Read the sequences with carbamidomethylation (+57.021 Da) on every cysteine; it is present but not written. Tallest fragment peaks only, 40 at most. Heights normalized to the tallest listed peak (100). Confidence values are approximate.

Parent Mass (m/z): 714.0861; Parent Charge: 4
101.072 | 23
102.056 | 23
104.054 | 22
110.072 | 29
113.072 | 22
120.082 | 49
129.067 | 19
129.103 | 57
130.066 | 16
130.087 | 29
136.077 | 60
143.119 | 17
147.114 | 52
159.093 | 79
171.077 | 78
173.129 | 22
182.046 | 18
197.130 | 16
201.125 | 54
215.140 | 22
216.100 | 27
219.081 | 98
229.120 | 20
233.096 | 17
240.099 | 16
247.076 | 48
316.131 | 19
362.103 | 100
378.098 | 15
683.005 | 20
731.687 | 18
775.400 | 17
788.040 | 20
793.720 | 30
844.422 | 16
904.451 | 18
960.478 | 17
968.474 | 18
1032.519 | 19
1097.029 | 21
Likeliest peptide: DMDLWEQQEEERITTM[+15.9949]QLEREK, probability 90%
PTMs: oxidation on M16 | Chemical formula: C118H189N33O45S2 | Theoretical neutral mass: 2852.2957 Da | Mass error: +6.9 ppm | Matched intensity: 64% | Neutral mass: 2852.315 Da | Stretches of unproven order: D1-M2, E11-E21
Marked peaks: y1 +K (147.11), y12(2+) (775.40), y14(2+) +EE (904.45), y15(2+) +Q (968.47), y16(2+) +Q (1032.52), y17(2+) +E (1097.03), y17(3+) (731.69), y18(3+) +W (793.72), b2 +DM (247.08), b3 +D (362.10), y1-H2O (129.10), y1-NH3 (130.09), y2-NH3(2+) (130.07), a2 (219.08), int(IT-H2O) (197.13), int(DL-CO) (201.13), int(IT) (215.14), int(DL) (229.12), int(WE) (316.13), Imm-Q (101.07), Imm-E (102.06), Imm-M (104.05), Imm-W (159.09)

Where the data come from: In terms of species, the sample is from Homo sapiens. Recorded for this sample: method: Q Exactive, LC-MS/MS. Enzyme: trypsin. Peptide fragmentation: HCD.